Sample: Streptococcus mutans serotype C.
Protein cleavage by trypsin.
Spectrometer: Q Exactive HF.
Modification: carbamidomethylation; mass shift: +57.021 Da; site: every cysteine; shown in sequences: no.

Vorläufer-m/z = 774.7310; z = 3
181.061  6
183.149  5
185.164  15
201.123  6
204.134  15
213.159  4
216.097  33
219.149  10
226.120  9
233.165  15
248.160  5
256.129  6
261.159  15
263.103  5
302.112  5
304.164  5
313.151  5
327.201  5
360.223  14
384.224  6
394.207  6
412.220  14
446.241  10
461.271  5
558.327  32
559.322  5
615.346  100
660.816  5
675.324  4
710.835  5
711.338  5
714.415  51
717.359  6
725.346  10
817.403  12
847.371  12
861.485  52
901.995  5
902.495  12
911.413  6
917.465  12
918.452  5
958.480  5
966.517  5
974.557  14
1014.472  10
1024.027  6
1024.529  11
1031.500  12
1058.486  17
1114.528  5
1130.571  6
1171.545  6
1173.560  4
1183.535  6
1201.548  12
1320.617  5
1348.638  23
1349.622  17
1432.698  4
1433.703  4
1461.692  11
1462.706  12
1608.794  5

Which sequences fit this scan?
AGFDEGNRPIGSFLFVGPTGVGK
ID confidence: secure, 99%

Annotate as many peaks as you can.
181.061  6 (?)
183.149  5 (?)
185.164  15 (?)
201.123  6 (?)
204.134  15 (y2)
213.159  4 (?)
216.097  33 (?)
219.149  10 (?)
226.120  9 (?)
233.165  15 (int. FL-CO)
248.160  5 (?)
256.129  6 (int. GPT)
261.159  15 (int. FL)
263.103  5 (int. FD)
302.112  5 (?)
304.164  5 (int. FVG)
313.151  5 (int. GPTG)
327.201  5 (?)
360.223  14 (y4)
384.224  6 (?)
394.207  6 (?)
412.220  14 (int. PTGVG)
446.241  10 (?)
461.271  5 (y5)
558.327  32 (y6)
559.322  5 (?)
615.346  100 (y7)
660.816  5 (?)
675.324  4 (?)
710.835  5 (?)
711.338  5 (?)
714.415  51 (y8)
717.359  6 (?)
725.346  10 (?)
817.403  12 (?)
847.371  12 (b8)
861.485  52 (y9)
901.995  5 (y18++)
902.495  12 (?)
911.413  6 (?)
917.465  12 (?)
918.452  5 (?)
958.480  5 (?)
966.517  5 (y19++)
974.557  14 (y10)
1014.472  10 (?)
1024.027  6 (y20++)
1024.529  11 (y20++ isotope)
1031.500  12 (?)
1058.486  17 (?)
1114.528  5 (b11)
1130.571  6 (?)
1171.545  6 (?)
1173.560  4 (a12)
1183.535  6 (b12-H2O)
1201.548  12 (b12)
1320.617  5 (?)
1348.638  23 (b13)
1349.622  17 (?)
1432.698  4 (?)
1433.703  4 (?)
1461.692  11 (b14)
1462.706  12 (b14 isotope)
1608.794  5 (b15)